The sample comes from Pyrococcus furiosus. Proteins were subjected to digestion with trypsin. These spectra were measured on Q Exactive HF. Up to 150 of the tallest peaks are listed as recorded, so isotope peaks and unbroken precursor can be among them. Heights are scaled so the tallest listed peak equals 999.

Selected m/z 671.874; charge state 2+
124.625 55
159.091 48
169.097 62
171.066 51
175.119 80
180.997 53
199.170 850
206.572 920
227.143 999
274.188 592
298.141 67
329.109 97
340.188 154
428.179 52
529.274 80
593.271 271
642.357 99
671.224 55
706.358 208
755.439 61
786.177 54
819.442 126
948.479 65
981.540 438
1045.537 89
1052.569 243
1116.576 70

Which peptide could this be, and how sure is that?
IIAPELIGM(+15.99)DVR
Confidence in the match: 0.99

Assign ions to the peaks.
| m/z | ion |
|---|---|
| 175.119 | y1+ |
| 274.188 | y2+ |
| 298.141 | internal APE |
| 340.188 | internal PEL |
| 529.274 | y5-CH4SO+ |
| 593.271 | y5+ |
| 642.357 | y6-CH4SO+ |
| 706.358 | y6+ |
| 755.439 | y7-CH4SO+ |
| 819.442 | y7+ |
| 948.479 | y8+ |
| 981.540 | y9-CH4SO+ |
| 1045.537 | y9+ |
| 1052.569 | y10-CH4SO+ |
| 1116.576 | y10+ |

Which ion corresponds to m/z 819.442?
m/z 819.442 is labelled y7+, which refers to the last 7 residues (LIGMDVR), charge 1+.

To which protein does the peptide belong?
Enolase (eno, Q8U477), residues 75 to 86.

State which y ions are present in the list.
y1, y2, y5, y6, y7, y8, y9 and y10.

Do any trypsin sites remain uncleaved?
No, none.